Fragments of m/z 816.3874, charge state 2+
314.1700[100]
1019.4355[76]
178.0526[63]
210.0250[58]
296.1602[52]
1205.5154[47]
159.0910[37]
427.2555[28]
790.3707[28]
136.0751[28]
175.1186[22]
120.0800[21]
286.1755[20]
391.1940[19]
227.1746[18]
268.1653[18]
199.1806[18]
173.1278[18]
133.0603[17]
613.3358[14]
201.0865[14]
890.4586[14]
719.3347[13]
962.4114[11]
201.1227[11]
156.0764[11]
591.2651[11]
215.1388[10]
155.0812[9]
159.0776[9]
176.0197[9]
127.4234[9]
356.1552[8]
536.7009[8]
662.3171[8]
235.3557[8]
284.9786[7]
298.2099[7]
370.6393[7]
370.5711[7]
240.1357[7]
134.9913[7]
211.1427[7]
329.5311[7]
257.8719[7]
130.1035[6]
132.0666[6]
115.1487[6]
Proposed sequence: [Acetyl]-ASLLWGGDAGAAESER (0.99)
Modified residues: acetylation on the N-terminus
Precursor mass error: +0.9 ppm
Explained intensity: 60%
Bond coverage: 11 of 15
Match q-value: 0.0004
Source protein: ATP-dependent RNA helicase DDX25 (Ddx25, Q9QY15)
Position in protein: 2-17
Precursor neutral mass: 1630.760 Da
Order not shown by the fragments: A1-S2, G7-D8, A12-E13, S14-E15
Fragment matches: 175.12 = y1, 391.19 = y3, 591.27 = y5, 662.32 = y6, 719.33 = y7, 790.37 = y8, 962.41 = y10, 1019.44 = y11, 1205.52 = y12, 201.09 = b2, 314.17 = b3, 427.26 = b4, 613.34 = b5, 296.16 = b3-H2O, 286.18 = a3, 173.13 = internal SL-CO, 199.18 = internal LL-CO, 201.12 = internal SL, 227.17 = internal LL, 159.09 = Imm-W

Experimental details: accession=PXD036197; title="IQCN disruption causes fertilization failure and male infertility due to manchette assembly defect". Organism(s): Mus musculus. Conditions of this sample: strain: C57BL/6J; material: testis; time: 8 weeks of age; extract: calmodulin immunoprecipitation eluate. Cleaved with trypsin. Data acquired on Q Exactive HF. Note that fragments of known charge are reported as if singly charged.